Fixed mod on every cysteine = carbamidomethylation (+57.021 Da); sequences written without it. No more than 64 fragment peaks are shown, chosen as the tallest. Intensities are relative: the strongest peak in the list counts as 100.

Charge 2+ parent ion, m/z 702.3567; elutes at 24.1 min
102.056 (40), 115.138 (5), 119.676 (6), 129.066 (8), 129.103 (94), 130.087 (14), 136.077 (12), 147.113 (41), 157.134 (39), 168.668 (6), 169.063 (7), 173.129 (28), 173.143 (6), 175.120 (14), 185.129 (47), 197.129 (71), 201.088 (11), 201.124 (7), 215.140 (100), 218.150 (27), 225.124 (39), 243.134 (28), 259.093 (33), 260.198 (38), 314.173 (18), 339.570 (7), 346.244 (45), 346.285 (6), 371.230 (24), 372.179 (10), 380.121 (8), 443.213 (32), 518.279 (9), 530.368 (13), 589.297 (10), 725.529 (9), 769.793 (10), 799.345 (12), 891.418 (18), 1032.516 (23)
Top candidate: ELEGDNTDAIKAK (very high, 99%)
PTMs: none | Explained intensity: 49% | Bond coverage: 6 of 12 | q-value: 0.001 | Stretches of unproven order: E1-L2, G4-D8, A9-I10
Assigned peaks:
y1+	147.113
y2+	218.150
y3+	346.244
y5+	530.368
y10+	1032.516
b2+	243.134
b3+	372.179
y1-H2O+	129.103
y1-NH3+	130.087
y2-NH3+	201.124
b2-H2O+	225.124
a1+	102.056
a2+	215.140

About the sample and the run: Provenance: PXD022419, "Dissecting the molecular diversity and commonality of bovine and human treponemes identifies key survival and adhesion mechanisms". Experimental condition: material: cell pellet. Enzyme used for proteolysis: trypsin. Instrument | Q Exactive.